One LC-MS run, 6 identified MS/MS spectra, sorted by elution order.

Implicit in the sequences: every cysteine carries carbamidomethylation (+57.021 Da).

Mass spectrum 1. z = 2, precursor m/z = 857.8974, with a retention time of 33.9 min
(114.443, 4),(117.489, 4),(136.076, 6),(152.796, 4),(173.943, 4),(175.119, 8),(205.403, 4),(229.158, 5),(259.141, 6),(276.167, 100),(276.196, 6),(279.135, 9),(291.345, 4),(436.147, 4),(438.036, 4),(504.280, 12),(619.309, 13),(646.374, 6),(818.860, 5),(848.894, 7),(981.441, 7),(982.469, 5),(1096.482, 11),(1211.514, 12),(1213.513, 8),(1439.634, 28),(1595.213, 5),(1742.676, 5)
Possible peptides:
1. VTYTSSRADDDLDTR [90%]
Protein match: D-3-phosphoglycerate dehydrogenase (AXG93_1333s1150, A0A176WQX5)
Fragment matches: 136.076: immonium Y | 175.119: y(1)+ | 259.141: y(2)-NH3+ | 276.167: y(2)+ | 504.280: y(4)+ | 619.309: y(5)+ | 848.894: parent-H2O++ | 1096.482: b(10)+ | 1211.514: b(11)+ | 1439.634: b(13)+

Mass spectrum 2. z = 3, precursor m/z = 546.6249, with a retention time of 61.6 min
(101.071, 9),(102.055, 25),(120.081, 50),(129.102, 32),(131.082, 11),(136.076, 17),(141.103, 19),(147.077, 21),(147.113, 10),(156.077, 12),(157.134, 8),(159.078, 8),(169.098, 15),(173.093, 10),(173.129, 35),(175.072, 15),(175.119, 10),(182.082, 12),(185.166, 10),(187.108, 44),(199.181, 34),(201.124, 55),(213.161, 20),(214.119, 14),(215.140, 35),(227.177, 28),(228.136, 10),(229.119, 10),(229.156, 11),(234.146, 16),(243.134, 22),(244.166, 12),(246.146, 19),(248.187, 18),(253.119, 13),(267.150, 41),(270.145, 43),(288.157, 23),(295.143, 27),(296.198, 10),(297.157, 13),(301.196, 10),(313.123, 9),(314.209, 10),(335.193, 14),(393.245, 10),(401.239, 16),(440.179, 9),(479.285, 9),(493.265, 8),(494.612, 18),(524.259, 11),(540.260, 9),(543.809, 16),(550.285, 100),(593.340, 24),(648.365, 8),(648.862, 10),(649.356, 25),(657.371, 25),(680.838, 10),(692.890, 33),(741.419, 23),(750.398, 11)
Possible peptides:
1. SSLLLESGTTVGSATSK [99%]
Fragment matches: 102.055: immonium E | 129.102: y(1)-H2O+ | 147.077: a(2)+ | 147.113: y(1)+ | 175.072: b(2)+ | 234.146: y(2)+ | 270.145: b(3)-H2O+ | 288.157: b(3)+ | 296.198: internal SLL-H2O | 314.209: internal SLL | 335.193: y(3)+ | 401.239: b(4)+ | 493.265: y(5)+ | 550.285: y(6)+ | 649.356: y(7)+ | 750.398: y(8)+

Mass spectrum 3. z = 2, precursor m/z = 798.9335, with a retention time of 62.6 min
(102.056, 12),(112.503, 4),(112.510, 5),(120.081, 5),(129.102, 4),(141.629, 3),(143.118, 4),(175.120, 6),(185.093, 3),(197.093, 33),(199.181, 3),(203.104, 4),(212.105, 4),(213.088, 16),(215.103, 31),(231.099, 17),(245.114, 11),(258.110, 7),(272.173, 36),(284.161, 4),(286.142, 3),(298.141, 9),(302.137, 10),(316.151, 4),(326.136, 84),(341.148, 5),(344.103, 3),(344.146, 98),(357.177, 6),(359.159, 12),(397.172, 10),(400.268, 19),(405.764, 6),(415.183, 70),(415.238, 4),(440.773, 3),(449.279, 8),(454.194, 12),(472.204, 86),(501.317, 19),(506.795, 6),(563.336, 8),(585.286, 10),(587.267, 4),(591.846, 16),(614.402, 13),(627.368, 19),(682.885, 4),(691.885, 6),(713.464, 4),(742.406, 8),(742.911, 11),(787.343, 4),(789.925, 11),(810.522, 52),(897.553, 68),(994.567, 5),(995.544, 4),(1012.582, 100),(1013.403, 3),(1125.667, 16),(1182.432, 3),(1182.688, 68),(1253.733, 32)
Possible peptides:
1. [Acetyl]-ATEAGIDSPVLTKPR [99%]
Fragment matches: 102.056: immonium E | 175.120: y(1)+ | 185.093: internal SP | 197.093: b(2)-H2O+ | 203.104: internal TE-CO | 213.088: internal TE-H2O | 215.103: b(2)+ | 231.099: internal TE | 258.110: internal EAG | 272.173: y(2)+ | 284.161: internal SPV | 286.142: internal GID | 302.137: internal TEA | 316.151: a(3)+ | 326.136: b(3)-H2O+ | 344.146: b(3)+ | 357.177: internal AGID | 359.159: internal TEAG | 397.172: b(4)-H2O+ | 400.268: y(3)+ | 405.764: y(7)++ | 415.183: b(4)+ | 449.279: y(8)++ | 454.194: b(5)-H2O+ | 472.204: b(5)+ | 501.317: y(4)+ | 506.795: y(9)++ | 563.336: y(10)++ | 585.286: b(6)+ | 591.846: y(11)++ | 614.402: y(5)+ | 627.368: y(12)++ | 682.885: y(13)-H2O++ | 691.885: y(13)++ | 713.464: y(6)+ | 742.406: y(14)++ | 742.911: y(14)++ M+1 | 787.343: b(8)+ | 789.925: parent-H2O++ | 810.522: y(7)+ | 897.553: y(8)+ | 994.567: y(9)-H2O+ | 1012.582: y(9)+ | 1125.667: y(10)+ | 1182.688: y(11)+ | 1253.733: y(12)+

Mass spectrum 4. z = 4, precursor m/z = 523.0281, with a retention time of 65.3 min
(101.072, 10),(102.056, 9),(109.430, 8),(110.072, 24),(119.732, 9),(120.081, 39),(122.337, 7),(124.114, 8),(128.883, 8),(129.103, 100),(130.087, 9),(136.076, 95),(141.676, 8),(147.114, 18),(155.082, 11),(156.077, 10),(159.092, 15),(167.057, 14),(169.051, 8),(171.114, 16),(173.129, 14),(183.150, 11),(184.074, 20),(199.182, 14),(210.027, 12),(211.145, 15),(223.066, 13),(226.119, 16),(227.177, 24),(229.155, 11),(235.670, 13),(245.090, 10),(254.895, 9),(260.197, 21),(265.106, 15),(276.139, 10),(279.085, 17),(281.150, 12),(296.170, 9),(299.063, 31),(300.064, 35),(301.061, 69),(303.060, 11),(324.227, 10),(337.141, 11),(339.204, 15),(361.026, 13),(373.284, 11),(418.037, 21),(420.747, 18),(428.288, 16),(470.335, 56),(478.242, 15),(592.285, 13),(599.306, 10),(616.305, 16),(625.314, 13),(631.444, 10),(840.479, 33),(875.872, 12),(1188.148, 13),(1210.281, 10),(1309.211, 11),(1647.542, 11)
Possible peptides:
1. GRTYNDDSLKVPGTDPLLK [90%]
Fragment matches: 129.103: y(1)-H2O+ | 130.087: y(1)-NH3+ | 136.076: immonium Y | 147.114: y(1)+ | 235.670: y(4)++ | 260.197: y(2)+ | 324.227: internal PLL | 373.284: y(3)+ | 420.747: y(8)++ | 428.288: internal SLKV | 470.335: y(4)+ | 478.242: b(4)+ | 592.285: b(5)+ | 616.305: b(11)-H2O++ | 625.314: b(11)++ | 840.479: y(8)+

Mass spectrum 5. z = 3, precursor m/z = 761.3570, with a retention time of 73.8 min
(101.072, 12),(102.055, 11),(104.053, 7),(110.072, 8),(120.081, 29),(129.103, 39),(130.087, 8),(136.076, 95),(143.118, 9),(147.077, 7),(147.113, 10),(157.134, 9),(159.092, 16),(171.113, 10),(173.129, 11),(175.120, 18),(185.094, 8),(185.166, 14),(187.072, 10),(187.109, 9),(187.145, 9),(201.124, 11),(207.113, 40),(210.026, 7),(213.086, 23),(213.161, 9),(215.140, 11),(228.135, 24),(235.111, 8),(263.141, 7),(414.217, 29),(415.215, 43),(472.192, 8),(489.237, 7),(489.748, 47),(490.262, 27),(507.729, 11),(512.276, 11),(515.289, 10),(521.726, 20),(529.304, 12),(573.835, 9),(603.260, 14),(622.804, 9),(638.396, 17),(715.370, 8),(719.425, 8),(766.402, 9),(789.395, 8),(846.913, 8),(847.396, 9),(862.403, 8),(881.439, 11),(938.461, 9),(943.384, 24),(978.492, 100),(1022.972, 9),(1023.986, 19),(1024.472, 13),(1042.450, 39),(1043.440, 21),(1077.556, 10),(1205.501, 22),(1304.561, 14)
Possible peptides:
1. EDQRDSPDVYVPDYLTQNK [90%]
Protein match: Uncharacterized protein (AXG93_3384s1030, A0A176WEW8)
Fragment matches: 101.072: immonium Q | 102.055: a(1)+ | 129.103: y(1)-H2O+ | 130.087: y(1)-NH3+ | 136.076: immonium Y | 147.113: y(1)+ | 185.094: internal SP | 187.145: internal LT-CO | 213.086: internal PD | 215.140: internal LT | 263.141: internal VY | 472.192: b(8)++ | 489.237: internal PDYL | 489.748: y(8)++ | 490.262: y(4)+ | 521.726: b(9)++ | 603.260: b(10)++ | 766.402: y(6)+ | 881.439: y(7)+ | 943.384: b(8)+ | 978.492: y(8)+ | 1042.450: b(9)+ | 1077.556: y(9)+ | 1205.501: b(10)+ | 1304.561: b(11)+

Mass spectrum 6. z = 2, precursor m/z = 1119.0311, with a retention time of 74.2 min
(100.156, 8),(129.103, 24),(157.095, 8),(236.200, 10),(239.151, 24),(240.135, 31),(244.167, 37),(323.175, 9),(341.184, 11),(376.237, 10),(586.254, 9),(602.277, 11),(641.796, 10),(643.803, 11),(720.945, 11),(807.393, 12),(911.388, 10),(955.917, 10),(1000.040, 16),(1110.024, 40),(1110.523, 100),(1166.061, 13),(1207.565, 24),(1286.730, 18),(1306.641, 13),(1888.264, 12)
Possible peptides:
1. QKTEDAEEVTEAVMETTTPK [90%]
Protein match: Uncharacterized protein (AXG93_4486s1110, A0A176W938)
Fragment matches: 129.103: y(1)-H2O+ | 239.151: b(2)-H2O+ | 240.135: b(2)-NH3+ | 244.167: y(2)+ | 341.184: b(3)-NH3+ | 602.277: b(5)+ | 807.393: y(7)+ | 1110.024: parent-H2O++ | 1110.523: parent-NH3++ | 1207.565: y(11)+ | 1306.641: y(12)+

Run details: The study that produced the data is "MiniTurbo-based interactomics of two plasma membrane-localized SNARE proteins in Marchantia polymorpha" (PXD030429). The sample comes from Marchantia polymorpha. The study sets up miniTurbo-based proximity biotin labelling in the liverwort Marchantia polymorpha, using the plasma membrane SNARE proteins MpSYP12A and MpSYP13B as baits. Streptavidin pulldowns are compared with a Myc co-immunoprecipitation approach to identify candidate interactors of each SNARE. The proteins were cleaved with trypsin. Setup: Q Exactive, HCD.